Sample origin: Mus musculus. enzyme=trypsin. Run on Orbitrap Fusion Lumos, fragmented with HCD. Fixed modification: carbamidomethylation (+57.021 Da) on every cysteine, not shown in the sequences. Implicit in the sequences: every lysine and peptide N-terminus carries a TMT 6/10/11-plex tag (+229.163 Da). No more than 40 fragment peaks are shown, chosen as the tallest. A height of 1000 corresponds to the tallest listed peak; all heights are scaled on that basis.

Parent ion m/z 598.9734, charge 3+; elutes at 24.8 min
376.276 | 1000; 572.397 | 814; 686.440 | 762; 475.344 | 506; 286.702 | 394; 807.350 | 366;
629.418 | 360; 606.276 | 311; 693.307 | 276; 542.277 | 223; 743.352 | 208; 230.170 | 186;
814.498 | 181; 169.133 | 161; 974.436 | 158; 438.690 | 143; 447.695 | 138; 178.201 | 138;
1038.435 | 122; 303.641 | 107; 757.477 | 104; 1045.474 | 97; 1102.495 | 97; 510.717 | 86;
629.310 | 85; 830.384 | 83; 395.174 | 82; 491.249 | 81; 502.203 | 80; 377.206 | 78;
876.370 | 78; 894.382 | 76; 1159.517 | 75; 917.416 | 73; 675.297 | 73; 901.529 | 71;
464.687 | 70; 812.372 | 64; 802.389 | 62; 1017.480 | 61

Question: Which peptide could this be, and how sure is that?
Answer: M(+15.99)NDSNSSGAGGPVK (confident)

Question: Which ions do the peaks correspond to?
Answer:
  230.170 cleaved tag
  286.702 y3++
  376.276 y1
  377.206 b1
  475.344 y2
  491.249 b2
  542.277 b3-CH4SO
  572.397 y3
  606.276 b3
  629.310 b4-CH4SO
  629.418 y4
  675.297 b4-H2O
  686.440 y5
  693.307 b4
  743.352 b5-CH4SO
  757.477 y6
  807.350 b5
  814.498 y7
  830.384 b6-CH4SO
  876.370 b6-H2O
  894.382 b6
  901.529 y8
  917.416 b7-CH4SO
  974.436 b8-CH4SO
  1038.435 b8
  1045.474 b9-CH4SO
  1102.495 b10-CH4SO
  1159.517 b11-CH4SO

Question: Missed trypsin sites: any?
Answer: No, none.

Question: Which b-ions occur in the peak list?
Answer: b1, b2, b3, b4, b5, b6 and b8.

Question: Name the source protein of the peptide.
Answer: Ras-related protein Rab-8B (Rab8b, P61028), residues 177 to 190.